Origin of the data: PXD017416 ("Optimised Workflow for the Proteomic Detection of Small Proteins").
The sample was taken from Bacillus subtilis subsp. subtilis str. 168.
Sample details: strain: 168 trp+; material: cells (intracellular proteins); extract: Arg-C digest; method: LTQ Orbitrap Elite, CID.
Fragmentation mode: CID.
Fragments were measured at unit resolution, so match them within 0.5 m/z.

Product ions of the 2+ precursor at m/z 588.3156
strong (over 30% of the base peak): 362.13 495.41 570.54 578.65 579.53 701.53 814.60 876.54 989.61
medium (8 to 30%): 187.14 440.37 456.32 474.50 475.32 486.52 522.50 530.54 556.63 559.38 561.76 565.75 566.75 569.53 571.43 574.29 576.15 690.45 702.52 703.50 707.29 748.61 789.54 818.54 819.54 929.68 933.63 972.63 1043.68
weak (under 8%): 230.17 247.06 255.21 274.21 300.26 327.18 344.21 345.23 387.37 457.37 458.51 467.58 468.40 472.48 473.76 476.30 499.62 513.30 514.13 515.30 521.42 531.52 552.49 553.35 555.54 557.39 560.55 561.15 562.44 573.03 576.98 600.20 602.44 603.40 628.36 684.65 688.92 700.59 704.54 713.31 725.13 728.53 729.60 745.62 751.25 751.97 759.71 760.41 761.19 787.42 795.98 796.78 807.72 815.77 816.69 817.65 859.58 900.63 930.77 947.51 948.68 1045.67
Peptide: SVLSSKVIDNN - secure
Mods: none
Elemental formula: C49H86N14O19
Monoisotopic mass: 1174.6194 Da
Cleavages seen: 9 of 10
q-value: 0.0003
Specificity: one end was not made by the enzyme
Residues the ladder does not order: S1-V2
Assigned peaks:
362.13: y3 +DNN
475.32: y4 +I
574.29: y5 +V
702.52: y6 +K
789.54: y7 +S
876.54: y8 +S
989.61: y9 +L
495.41: y9++
187.14: b2 +SV
300.26: b3 +L
387.37: b4 +S
474.50: b5 +S
602.44: b6 +K
701.53: b7 +V
814.60: b8 +I
929.68: b9 +D
1043.68: b10 +N
522.50: b10++
230.17: y2-NH3
344.21: y3-H2O
972.63: y9-NH3
486.52: y9-H2O++
456.32: b5-H2O
579.53: precursor-H2O++
476.30: y4 13C
703.50: y6 13C
815.77: b8 13C
930.77: b9 13C